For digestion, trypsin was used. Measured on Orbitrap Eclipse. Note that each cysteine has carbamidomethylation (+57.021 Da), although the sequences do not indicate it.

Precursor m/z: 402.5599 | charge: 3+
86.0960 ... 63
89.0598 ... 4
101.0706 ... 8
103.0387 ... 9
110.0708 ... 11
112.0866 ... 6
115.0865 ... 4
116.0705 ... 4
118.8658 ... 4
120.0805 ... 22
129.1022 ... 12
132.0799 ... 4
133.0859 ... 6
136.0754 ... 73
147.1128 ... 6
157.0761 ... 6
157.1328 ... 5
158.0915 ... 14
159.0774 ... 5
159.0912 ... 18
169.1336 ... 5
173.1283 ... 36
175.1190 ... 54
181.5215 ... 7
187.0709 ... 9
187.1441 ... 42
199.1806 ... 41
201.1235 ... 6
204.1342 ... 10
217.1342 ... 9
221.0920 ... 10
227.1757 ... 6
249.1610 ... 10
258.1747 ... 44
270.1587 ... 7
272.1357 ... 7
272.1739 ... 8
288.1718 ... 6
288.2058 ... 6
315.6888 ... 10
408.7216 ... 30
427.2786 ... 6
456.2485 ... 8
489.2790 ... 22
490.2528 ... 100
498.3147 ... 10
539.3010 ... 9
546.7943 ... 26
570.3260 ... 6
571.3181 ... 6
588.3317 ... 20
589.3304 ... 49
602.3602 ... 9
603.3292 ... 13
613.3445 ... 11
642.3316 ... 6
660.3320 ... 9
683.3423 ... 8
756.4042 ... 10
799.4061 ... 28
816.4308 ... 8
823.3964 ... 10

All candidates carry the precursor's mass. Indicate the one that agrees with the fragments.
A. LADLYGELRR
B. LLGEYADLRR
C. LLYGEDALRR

Answer: C
Matched b and y ions per candidate: 3 for A, 5 for B and 8 for C.

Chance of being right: 99%
Peak annotations: 86.10 [L/I immonium]; 112.09 [R-NH3 immonium]; 136.08 [Y immonium]; 158.09 [y1-NH3]; 159.08 [int(GE-CO)]; 175.12 [y1]; 187.07 [int(GE)]; 199.18 [a2]; 221.09 [int(YG)]; 227.18 [b2]; 258.17 [y4^2+]; 315.69 [y5^2+]; 408.72 [y7^2+]; 427.28 [y3-NH3]; 490.25 [y8^2+]; 498.31 [y4-NH3]; 546.79 [y9^2+]; 613.34 [y5-NH3]; 799.41 [y7-NH3]; 816.43 [y7]